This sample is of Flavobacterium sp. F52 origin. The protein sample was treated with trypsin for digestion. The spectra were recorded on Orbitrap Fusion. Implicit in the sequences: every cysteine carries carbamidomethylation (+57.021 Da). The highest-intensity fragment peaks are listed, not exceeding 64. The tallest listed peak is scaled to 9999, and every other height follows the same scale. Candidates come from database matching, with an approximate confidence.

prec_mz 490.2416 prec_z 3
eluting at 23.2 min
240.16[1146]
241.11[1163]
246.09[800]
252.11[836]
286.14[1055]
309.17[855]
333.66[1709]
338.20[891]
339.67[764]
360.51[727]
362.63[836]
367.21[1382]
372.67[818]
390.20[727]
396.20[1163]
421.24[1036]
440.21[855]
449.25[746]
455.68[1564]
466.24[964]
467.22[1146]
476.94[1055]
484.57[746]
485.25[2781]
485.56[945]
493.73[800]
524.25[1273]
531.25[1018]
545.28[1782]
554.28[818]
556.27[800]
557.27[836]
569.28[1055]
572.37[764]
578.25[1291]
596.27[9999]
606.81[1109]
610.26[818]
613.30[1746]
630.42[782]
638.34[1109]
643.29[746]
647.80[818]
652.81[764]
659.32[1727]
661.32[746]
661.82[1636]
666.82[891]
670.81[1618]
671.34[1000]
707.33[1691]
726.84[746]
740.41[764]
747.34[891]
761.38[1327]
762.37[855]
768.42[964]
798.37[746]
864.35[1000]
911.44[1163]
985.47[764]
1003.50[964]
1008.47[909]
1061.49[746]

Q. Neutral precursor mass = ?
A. 1467.703 Da, i.e. (m/z − 1.00728) × 3.

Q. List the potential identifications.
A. HSLEELTNHFNK [secure, 98%]

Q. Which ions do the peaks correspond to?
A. {"y4": 545.28, "y5": 659.32, "b4": 467.22, "b5": 596.27, "b9": 1061.49, "b9++": 531.25, "b11++": 661.82, "y8-NH3": 985.47, "y9-H2O++": 557.27, "b5-H2O": 578.25, "b11-H2O++": 652.81, "precursor-NH3+++": 484.57, "internal-LEEL": 485.25}